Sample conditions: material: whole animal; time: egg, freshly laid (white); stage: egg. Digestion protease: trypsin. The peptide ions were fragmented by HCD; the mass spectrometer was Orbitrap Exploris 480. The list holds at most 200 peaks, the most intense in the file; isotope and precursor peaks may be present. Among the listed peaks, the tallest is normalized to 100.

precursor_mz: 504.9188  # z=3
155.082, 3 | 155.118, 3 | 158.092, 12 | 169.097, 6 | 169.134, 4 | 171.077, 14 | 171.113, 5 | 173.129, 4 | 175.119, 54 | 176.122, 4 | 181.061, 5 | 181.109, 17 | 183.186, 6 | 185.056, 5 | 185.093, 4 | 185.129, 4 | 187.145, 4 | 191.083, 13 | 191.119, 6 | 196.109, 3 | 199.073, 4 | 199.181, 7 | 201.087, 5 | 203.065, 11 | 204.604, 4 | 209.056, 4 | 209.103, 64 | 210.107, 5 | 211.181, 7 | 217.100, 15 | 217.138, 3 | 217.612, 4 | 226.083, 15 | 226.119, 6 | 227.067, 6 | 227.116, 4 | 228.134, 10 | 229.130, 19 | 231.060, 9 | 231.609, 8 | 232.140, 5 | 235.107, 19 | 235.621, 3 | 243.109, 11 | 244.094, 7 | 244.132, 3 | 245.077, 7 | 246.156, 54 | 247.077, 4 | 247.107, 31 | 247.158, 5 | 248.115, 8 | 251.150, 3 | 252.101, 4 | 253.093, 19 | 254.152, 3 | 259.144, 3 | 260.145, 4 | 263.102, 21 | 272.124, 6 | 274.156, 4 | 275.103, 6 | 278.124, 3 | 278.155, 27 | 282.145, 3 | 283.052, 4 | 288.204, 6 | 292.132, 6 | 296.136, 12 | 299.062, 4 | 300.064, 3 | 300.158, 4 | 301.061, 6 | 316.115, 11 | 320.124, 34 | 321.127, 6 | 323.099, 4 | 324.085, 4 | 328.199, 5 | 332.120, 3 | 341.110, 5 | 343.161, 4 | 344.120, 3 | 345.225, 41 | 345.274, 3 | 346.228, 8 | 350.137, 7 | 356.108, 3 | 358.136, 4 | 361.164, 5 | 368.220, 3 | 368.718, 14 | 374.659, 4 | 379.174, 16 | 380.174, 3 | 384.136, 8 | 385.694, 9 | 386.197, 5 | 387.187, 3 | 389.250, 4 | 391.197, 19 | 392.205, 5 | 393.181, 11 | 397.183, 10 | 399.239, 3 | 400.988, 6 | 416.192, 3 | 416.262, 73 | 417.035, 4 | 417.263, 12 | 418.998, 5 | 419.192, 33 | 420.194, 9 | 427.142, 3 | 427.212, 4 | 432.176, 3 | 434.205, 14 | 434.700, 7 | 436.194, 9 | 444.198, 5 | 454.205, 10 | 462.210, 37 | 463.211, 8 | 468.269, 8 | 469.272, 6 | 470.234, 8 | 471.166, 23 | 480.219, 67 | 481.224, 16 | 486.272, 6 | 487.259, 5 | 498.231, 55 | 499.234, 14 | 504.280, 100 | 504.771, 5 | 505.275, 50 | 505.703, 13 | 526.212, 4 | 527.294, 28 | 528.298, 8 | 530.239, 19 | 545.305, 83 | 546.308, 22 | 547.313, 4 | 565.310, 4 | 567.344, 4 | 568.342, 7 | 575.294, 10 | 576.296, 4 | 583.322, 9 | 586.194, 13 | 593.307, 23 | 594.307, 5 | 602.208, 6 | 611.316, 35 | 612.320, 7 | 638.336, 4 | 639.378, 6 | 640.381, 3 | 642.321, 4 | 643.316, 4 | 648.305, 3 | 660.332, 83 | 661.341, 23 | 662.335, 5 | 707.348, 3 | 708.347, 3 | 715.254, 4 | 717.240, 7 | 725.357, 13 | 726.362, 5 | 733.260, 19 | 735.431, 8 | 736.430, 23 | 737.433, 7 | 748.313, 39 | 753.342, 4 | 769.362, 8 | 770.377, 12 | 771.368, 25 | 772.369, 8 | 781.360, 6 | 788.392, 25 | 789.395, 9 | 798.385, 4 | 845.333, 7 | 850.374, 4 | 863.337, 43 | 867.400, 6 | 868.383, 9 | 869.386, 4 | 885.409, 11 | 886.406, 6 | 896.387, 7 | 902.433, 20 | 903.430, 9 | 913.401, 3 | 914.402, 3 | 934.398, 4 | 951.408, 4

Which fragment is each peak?
ion	m/z
y1-NH3	158.092
internal AV	171.113
y1	175.119
y1 isotope	176.122
a2	181.109
internal EA	201.087
b2	209.103
b2 isotope	210.107
internal DE-H2O	227.067
internal LN	228.134
y2-NH3	229.130
internal NQ	243.109
internal QD	244.094
internal DE	245.077
y2	246.156
y2 isotope	247.158
b3-H2O	278.124
internal EAV-H2O	282.145
b3	296.136
internal EAV	300.158
internal DEA	316.115
y3-NH3	328.199
y3	345.225
y3 isotope	346.228
internal NQD	358.136
b4-H2O	379.174
b4-H2O isotope	380.174
y7-H2O^2	385.694
y7-H2O^2 isotope	386.197
b4	397.183
y4-NH3	399.239
y4	416.262
y4 isotope	417.263
b8^2	427.212
a5	470.234
b5-H2O	480.219
b5-H2O isotope	481.224
b5	498.231
b5 isotope	499.234
y5-H2O	527.294
y5-H2O isotope	528.298
y5	545.305
y5 isotope	546.308
y5 2nd isotope	547.313
a6	583.322
b6-H2O	593.307
b6-H2O isotope	594.307
b6	611.316
b6 isotope	612.320
y6-H2O	642.321
y6	660.332
y6 isotope	661.341
b7-H2O	707.348
b7-H2O isotope	708.347
b7	725.357
b7 isotope	726.362
y7-H2O	770.377
y7-NH3	771.368
y7-NH3 isotope	772.369
y7	788.392
y7 isotope	789.395
y8-NH3	885.409
y8-NH3 isotope	886.406
y8	902.433
y8 isotope	903.430

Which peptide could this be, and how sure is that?
HASTTLNQDEAVAR, probability 0.99
Probably mixed in: FDSMHDMK [z=2] - b2 263.102, y2 278.155, b3 350.137, y3 393.181, y4 530.239, b6 733.260, y6 748.313, y7 863.337